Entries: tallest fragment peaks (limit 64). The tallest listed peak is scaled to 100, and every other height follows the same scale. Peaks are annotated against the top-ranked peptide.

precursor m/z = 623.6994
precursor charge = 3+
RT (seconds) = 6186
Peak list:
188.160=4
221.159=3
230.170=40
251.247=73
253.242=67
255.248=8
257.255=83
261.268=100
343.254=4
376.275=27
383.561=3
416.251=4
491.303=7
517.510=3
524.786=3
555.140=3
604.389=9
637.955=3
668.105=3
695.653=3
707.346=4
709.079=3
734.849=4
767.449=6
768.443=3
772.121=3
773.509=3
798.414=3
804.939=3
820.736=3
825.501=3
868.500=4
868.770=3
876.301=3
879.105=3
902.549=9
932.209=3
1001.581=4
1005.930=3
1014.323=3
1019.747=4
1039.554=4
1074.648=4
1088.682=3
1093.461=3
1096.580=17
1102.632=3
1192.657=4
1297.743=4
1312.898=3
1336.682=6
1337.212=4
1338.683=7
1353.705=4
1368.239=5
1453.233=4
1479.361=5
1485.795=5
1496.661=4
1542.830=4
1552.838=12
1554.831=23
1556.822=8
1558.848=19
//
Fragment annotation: y1 +K[+229.1629] 376.275, y2 +D 491.303, y3 +L 604.389, y4 +Y 767.449, y5 +T 868.500, y7 +GN 1039.554, y8 +G 1096.580, b1 +[+229.1629]-W 416.251, b2 +K[+229.1629] 773.509, b5 +GGN 1001.581, b6 +T 1102.632, a6 1074.648, tag ion 230.170
Hits:
1) [+229.1629]-WK[+229.1629]GGNTYLDK[+229.1629] [highly likely]
Mods: a TMT 6/10/11-plex tag on the N-terminus, a TMT 6/10/11-plex tag on K2 and a TMT 6/10/11-plex tag on K10 | Mass error: -0.1 ppm | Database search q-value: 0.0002 | Order not shown by the fragments: G4-N5

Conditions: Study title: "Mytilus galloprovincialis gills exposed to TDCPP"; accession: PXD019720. The biological source of the sample is Mytilus galloprovincialis. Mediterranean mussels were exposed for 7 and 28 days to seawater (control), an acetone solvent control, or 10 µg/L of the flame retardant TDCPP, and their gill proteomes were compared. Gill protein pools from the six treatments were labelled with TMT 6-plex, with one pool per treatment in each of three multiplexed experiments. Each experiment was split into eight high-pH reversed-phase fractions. Digestion protease: trypsin. Note that the instrument was LTQ Orbitrap Elite.